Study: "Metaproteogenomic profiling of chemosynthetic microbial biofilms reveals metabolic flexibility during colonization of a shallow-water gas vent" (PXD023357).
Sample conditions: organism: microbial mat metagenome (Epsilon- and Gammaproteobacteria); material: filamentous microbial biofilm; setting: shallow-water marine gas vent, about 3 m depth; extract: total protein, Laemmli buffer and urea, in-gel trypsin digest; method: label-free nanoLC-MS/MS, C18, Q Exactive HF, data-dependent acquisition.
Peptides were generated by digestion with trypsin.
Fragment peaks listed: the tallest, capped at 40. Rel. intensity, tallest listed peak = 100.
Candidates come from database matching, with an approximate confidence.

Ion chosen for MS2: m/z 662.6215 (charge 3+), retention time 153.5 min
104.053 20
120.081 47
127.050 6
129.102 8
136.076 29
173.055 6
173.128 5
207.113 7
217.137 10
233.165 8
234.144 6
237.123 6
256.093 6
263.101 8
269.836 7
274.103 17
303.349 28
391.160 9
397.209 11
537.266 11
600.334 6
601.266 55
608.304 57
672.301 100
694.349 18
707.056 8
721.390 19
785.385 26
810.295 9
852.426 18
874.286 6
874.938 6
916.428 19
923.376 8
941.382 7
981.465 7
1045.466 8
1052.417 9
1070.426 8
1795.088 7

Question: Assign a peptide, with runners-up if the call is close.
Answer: GDTYEDFIEMISGMYSK
Posterior probability: 99%

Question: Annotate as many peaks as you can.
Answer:
m/z 104.053: M immonium
m/z 120.081: F immonium
m/z 129.102: y1-H2O
m/z 136.076: Y immonium
m/z 173.055: b2
m/z 234.144: y2
m/z 256.093: b3-H2O
m/z 263.101: DF internal
m/z 274.103: b3
m/z 397.209: y3
m/z 672.301: y6
m/z 785.385: y7
m/z 810.295: b7-H2O
m/z 916.428: y8
m/z 923.376: b8-H2O
m/z 941.382: b8
m/z 1045.466: y9
m/z 1052.417: b9-H2O
m/z 1070.426: b9

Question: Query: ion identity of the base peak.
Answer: m/z 672.301 = y6; the last 6 residues (SGMYSK), charge 1+.

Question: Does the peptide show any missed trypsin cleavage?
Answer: It has none.

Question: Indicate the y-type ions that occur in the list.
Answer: y2, y3, y6, y7, y8 and y9.

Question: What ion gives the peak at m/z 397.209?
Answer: m/z 397.209 is y3: the last 3 residues (YSK), charge 1+.